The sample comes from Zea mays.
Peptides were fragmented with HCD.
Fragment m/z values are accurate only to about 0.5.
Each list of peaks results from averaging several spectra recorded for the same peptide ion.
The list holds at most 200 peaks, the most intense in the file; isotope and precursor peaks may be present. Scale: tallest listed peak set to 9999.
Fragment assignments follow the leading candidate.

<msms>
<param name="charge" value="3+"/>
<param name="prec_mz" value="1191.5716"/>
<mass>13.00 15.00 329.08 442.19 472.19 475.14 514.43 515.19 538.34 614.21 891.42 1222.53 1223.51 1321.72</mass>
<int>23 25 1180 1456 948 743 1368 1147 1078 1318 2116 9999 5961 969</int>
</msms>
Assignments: 891.42 -> y9 | 1222.53 -> y12 +PPH | 1321.72 -> y13 +V | 614.21 -> b6-H2O | 1223.51 -> y12 iso1
Best candidate: ATEC[Carbamidomethyl]GIDVSTISAYIESFSYGVPPHGGFGVGLER, low, 60%; none of these, low, 40%